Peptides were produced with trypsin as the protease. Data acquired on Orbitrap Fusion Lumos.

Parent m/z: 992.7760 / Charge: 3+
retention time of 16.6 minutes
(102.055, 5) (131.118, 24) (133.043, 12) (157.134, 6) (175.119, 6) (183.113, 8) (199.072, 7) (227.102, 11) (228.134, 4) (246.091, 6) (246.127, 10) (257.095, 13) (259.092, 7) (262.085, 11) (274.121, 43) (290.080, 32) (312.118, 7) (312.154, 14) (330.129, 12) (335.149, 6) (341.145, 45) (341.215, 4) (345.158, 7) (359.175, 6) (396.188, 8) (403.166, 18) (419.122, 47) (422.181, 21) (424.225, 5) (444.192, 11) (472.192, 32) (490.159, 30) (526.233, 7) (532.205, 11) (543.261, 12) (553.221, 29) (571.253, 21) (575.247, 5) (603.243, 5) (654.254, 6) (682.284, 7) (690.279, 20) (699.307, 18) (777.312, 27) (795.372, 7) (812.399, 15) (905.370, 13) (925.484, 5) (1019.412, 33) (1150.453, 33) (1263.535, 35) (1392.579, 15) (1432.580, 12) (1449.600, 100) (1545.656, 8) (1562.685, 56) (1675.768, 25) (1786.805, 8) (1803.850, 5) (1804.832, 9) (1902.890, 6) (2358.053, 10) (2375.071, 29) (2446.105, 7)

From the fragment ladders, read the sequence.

Precursor record: m/z 992.7760 | charge 3+ | neutral mass 2975.306 Da.

y series from the C-terminal end, starting value H2O + H+ (19.018):
y1 175.119: +156.101 = R
y2 335.149: +160.030 = C(+57.02)
y3 422.181: +87.032 = S
y4 553.221: +131.040 = M
y5 690.279: +137.058 = H
y6 777.312: +87.033 = S
y7 905.370: +128.058 = Q
y8 1019.412: +114.042 = N
y9 1150.453: +131.041 = M
y10 1263.535: +113.082 = L/I
y11 1392.579: +129.044 = E
y12 1449.600: +57.021 = G
y13 1562.685: +113.085 = L/I
y14 1675.768: +113.083 = L/I
y16 1902.890: +227.122 = possibly A + R, or L/I + N, or Q + V (order not shown)
Last y -> MH+ (whole peptide): 1073.42 = a gap of unknown composition

Beginning at a proton (1.007), read the b ions from the N-terminus:
b2 274.121: +273.114 = possibly C(+57.02) + L/I, or S + W (order not shown)
b3 403.166: +129.045 = E
b4 532.205: +129.039 = E
b5 603.243: +71.038 = A

Given the precursor mass, the b ion at 603.243 and the y ion at 1902.890 break bonds that are 471.19 apart: a gap of unknown composition

What the steps support is {273.114}EEA{471.19}{227.122}LLGELMNQSHMSC(cam)R; they leave the rest open. Mass does not tell L from I, so L stands for either.

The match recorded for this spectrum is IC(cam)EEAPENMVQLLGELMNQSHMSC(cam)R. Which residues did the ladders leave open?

273.114: IC(cam), 273.115 by calculation
471.19: PENM, 471.179 by calculation
227.122: VQ, 227.127 by calculation
Whole peptide: calculated 2975.307 Da, measured 2975.306.

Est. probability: 99%
Fragment ions:
y1 +R	175.119
y2 +C(cam)	335.149
y3 +S	422.181
y4 +M	553.221
y5 +H	690.279
y6 +S	777.312
y7 +Q	905.370
y8 +N	1019.412
y9 +M	1150.453
y10 +L	1263.535
y11 +E	1392.579
y12 +G	1449.600
y13 +L	1562.685
y14 +L	1675.768
y16 +VQ	1902.890
b2 +IC(cam)	274.121
b3 +E	403.166
b4 +E	532.205
b5 +A	603.243
y12-17	1432.580
y13-17	1545.656
y15-17	1786.805
b6-18	682.284
a2	246.127
a5	575.247
int. PE	227.102
int. VQ	228.134
int. NM	246.091
int. EE	259.092
int. C(cam)E-28	262.085
int. C(cam)E	290.080
int. EEA-18	312.118
int. EEA	330.129
int. PEN	341.145
int. NMV	345.158
int. MVQ	359.175
int. C(cam)EE	419.122
int. C(cam)EEA	490.159
int. PENMV	571.253
int. PENMVQ	699.307
imm E	102.055
imm C(cam)	133.043